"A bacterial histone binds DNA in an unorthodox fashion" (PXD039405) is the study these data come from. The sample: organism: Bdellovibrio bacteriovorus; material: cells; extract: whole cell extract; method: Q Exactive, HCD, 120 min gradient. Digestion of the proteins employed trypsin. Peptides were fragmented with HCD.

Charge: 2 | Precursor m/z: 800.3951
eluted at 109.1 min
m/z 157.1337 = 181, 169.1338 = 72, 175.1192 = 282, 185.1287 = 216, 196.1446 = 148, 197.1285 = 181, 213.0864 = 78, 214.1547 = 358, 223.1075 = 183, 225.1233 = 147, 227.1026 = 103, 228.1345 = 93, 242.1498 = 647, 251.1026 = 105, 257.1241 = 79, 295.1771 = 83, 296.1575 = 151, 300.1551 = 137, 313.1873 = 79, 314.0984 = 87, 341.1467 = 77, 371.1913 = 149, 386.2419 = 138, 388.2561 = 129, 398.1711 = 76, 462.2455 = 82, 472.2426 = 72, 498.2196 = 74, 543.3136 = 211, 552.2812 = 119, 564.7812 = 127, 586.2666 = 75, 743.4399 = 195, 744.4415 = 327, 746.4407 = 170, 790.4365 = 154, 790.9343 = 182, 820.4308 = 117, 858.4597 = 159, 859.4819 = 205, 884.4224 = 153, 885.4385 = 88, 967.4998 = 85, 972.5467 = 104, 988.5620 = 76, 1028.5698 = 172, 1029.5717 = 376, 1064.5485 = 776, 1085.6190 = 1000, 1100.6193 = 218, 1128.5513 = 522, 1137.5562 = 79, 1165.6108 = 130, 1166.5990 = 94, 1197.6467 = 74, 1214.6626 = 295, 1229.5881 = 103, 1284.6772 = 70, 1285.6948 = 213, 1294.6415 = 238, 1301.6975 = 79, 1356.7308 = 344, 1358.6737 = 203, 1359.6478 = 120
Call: LQETPFGQLTYM(ox)R (0.99)
Molecular formula: C71H110N18O22S
Calculated mass: 1598.7763 Da
Matched intensity: 32%
Backbone bonds with an ion: 6 of 12
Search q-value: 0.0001
Source protein: Elongation factor G 2 (fusA2, Q6MP77)
Residues: 318-330
Organism: Bdellovibrio bacteriovorus
Precursor neutral mass: 1598.776 Da
What each peak is: y1 at 175.1192, y4 at 586.2666, y7 at 884.4224, y9 at 1128.5513, y9^2+ at 564.7812, y10 at 1229.5881, b2 at 242.1498, b3 at 371.1913, b4 at 472.2426, y7-CH4SO at 820.4308, y8-CH4SO at 967.4998, y9-CH4SO at 1064.5485, y11-CH4SO at 1294.6415, b2-NH3 at 225.1233, a2 at 214.1547
Further peaks fit a co-eluting peptide: ALDSEPELSTAVAGLK, charge 2, m/z 800.93; its peaks: b2 at 185.1287, b3 at 300.1551, y4 at 388.2561, y8 at 746.4407, y10 at 988.5620, y11 at 1085.6190, y12 at 1214.6626, y13 at 1301.6975